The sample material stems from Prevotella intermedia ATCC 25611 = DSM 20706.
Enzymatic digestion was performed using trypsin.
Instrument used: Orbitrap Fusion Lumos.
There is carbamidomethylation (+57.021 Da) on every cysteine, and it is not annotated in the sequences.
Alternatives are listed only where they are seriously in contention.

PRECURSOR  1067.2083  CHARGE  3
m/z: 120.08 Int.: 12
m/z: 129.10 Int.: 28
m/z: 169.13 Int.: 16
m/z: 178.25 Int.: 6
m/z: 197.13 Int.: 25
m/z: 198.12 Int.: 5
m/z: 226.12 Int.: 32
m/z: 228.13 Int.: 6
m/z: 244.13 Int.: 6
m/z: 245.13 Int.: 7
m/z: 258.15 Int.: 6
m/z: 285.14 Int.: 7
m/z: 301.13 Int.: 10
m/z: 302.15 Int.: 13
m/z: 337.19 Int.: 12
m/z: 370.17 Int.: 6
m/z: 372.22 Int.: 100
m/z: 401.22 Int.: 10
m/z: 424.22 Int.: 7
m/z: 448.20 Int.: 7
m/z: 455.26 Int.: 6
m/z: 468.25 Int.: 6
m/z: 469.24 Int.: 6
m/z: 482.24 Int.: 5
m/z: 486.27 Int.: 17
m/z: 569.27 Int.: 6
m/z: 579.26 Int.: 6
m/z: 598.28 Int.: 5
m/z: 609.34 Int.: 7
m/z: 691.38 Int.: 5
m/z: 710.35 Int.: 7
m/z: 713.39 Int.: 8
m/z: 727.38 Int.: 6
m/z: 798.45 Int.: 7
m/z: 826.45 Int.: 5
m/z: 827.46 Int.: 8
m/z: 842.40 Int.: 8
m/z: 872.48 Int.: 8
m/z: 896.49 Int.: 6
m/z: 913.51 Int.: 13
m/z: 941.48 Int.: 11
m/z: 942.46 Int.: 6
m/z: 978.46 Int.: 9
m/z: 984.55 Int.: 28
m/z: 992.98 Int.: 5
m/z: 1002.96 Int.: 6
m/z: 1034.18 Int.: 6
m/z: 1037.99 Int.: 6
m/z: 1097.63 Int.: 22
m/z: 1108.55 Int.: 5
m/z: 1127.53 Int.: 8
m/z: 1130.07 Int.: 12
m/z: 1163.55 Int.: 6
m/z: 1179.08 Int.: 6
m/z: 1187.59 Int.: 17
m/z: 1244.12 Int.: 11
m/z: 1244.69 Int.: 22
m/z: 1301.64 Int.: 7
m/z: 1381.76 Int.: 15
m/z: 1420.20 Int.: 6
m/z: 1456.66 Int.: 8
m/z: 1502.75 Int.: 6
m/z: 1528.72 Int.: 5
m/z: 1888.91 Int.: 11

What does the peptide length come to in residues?
Residue count: 29.

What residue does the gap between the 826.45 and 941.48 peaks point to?
Taking the difference yields 115.03, in agreement with asparagine (N) with deamidation, residue mass 115.03.

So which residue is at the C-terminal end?
Lysine (K)

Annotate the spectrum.
120.08 -> Imm-F; 129.10 -> y1-H2O; 169.13 -> a2; 197.13 -> b2; 198.12 -> internal-PQ-CO; 226.12 -> internal-PQ; 228.13 -> internal-NL; 245.13 -> internal-PF; 258.15 -> y2-NH3; 285.14 -> internal-HF; 301.13 -> internal-YH; 302.15 -> internal-PFG; 370.17 -> internal-GPTN; 372.22 -> y3; 401.22 -> b4; 448.20 -> internal-YHF; 455.26 -> internal-LNLN; 468.25 -> y4-H2O; 469.24 -> y4-NH3; 486.27 -> y4; 598.28 -> internal-PTNLN(deam)G; 691.38 -> y12 2+; 713.39 -> y6; 798.45 -> a8; 826.45 -> b8; 872.48 -> y15 2+; 896.49 -> y8-NH3; 913.51 -> y8; 941.48 -> b9; 978.46 -> b18 2+; 984.55 -> y9; 1097.63 -> y10; 1108.55 -> b20 2+; 1127.53 -> b11; 1130.07 -> y20 2+; 1187.59 -> b22 2+; 1244.12 -> b23 2+; 1244.69 -> y11; 1381.76 -> y12; 1420.20 -> y26-NH3 2+; 1456.66 -> b14

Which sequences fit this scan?
VPFGPTNLN(deam)GEVDDAKYHFIASLNLNPQK (firm, 99%)